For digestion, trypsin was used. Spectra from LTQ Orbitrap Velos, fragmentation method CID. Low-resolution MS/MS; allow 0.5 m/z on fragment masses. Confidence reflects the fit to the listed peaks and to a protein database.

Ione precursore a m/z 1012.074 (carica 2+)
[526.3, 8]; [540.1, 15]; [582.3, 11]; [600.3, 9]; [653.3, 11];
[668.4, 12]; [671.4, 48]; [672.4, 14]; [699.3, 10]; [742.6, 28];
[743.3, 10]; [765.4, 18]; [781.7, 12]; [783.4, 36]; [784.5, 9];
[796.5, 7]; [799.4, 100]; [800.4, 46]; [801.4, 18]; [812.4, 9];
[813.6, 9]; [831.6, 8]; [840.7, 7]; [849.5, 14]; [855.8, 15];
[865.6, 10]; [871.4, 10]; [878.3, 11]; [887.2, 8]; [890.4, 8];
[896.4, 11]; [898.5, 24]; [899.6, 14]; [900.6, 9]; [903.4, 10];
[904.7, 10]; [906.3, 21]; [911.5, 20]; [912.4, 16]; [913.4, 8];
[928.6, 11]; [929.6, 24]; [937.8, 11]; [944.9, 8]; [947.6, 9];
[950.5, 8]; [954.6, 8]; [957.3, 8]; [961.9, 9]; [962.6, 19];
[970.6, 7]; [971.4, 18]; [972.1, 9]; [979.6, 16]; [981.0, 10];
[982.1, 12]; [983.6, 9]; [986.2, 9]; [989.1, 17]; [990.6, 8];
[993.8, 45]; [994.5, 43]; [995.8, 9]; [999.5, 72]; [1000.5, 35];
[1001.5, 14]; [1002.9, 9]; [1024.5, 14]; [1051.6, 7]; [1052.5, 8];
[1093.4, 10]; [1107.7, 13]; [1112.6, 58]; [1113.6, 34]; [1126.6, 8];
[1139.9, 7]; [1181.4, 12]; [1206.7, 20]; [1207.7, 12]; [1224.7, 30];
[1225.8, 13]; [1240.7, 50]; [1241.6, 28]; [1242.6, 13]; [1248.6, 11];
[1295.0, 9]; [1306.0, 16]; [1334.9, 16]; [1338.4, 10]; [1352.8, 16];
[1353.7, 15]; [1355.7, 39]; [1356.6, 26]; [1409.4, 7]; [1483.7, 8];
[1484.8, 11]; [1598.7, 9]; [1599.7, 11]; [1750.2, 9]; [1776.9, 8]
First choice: VLLVDKDGAITVGAPAVEGAK
Match probability: 0.99
Mods: none; Molecular formula: C90H155N23O29; Calculated mass: 2022.1361 Da; Order not shown by the fragments: G8-A9, G13-A14, P15-K21
Peak identities: 653.3 y(7)-H2O; 668.4 b(6); 671.4 y(7); 672.4 y(7) 13C; 765.4 b(7)-H2O; 783.4 b(7); 784.5 b(7) 13C; 799.4 y(9); 800.4 y(9) 13C; 812.4 a(8); 849.5 y(18)++; 898.5 y(10); 899.6 y(10) 13C; 911.5 b(9); 962.6 y(20)++; 999.5 y(11); 1000.5 y(11) 13C; 1024.5 b(10); 1107.7 b(11)-H2O; 1112.6 y(12); 1113.6 y(12) 13C; 1206.7 b(12)-H2O; 1207.7 b(12)-H2O 13C; 1224.7 b(12); 1225.8 b(12) 13C; 1240.7 y(14); 1241.6 y(14) 13C; 1352.8 b(14); 1353.7 b(14) 13C; 1355.7 y(15); 1356.6 y(15) 13C; 1483.7 y(16); 1598.7 y(17)